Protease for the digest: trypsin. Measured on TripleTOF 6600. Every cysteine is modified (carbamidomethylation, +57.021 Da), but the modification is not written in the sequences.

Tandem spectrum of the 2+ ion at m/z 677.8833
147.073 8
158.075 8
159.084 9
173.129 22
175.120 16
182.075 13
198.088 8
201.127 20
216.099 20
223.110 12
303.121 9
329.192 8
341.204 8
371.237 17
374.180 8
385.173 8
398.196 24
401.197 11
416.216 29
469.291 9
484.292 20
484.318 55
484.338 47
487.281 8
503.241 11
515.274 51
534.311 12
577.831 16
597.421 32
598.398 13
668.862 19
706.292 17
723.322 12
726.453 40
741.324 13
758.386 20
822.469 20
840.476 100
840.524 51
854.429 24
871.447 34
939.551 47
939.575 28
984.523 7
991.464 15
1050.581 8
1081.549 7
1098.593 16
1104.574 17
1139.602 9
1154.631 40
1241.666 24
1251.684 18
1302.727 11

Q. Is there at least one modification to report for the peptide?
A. No.

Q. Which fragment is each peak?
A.
mz,ion
175.120,y1
484.318,y4
597.421,y5
726.453,y6
840.476,y7
939.551,y8
534.311,y9^2
1154.631,y10
577.831,y10^2
1241.666,y11
201.127,b2
416.216,b4
515.274,b5
758.386,b7
871.447,b8
822.469,y7-H2O
398.196,b4-H2O
741.324,b7-NH3
854.429,b8-NH3
1050.581,b10-NH3
173.129,a2
487.281,a5
668.862,parent-H2O^2
198.088,internal SQ-H2O
216.099,internal SQ

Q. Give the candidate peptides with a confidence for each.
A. LSSQVNELPVIR [almost certain]